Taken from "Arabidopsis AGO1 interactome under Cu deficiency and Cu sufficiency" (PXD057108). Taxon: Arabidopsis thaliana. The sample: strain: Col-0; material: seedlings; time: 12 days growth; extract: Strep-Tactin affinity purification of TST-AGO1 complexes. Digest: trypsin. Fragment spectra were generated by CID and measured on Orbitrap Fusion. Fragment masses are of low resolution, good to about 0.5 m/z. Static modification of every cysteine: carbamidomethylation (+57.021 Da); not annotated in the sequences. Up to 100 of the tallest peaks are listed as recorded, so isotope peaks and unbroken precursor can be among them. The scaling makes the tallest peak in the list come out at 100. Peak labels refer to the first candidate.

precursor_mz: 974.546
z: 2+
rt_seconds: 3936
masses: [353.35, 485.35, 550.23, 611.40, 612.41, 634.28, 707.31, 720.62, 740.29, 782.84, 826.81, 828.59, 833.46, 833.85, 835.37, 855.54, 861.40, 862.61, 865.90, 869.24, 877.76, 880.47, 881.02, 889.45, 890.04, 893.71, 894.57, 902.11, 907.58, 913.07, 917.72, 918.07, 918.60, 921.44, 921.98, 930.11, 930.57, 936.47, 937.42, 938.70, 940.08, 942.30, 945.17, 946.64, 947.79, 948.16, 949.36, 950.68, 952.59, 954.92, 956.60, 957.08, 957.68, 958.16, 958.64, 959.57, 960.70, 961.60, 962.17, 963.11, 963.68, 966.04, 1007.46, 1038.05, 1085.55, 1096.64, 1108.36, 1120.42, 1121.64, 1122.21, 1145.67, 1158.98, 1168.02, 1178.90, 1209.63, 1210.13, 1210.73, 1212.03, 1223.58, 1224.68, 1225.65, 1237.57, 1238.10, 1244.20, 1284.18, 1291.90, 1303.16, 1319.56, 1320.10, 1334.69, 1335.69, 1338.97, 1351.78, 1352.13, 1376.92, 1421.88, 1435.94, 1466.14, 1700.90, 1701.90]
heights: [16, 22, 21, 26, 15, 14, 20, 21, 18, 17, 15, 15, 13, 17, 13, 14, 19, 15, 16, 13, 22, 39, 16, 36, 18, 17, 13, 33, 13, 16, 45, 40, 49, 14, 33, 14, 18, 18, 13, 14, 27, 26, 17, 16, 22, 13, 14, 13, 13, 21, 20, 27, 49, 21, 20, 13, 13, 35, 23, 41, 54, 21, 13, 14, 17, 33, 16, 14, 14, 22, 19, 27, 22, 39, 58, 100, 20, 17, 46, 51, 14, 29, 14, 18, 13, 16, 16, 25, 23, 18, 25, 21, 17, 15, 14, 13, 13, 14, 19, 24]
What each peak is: 611.40 -> y5; 1223.58 -> y11; 1351.78 -> y12; 889.45 -> y16^2; 1096.64 -> b11; 1209.63 -> b12; 1700.90 -> b16; 1334.69 -> y12-NH3; 353.35 -> b4-H2O; 707.31 -> b7-H2O; 1421.88 -> b14-NH3; 835.37 -> y7-NH3 or b9-H2O; 1701.90 -> b16 iso1
Putative peptide: GLLSLLQGADKLQTFDTK 0.90
PTMs: none; Chemical formula: C87H146N22O28; Intensity explained: 15%; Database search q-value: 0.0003; Observed mass: 1947.077 Da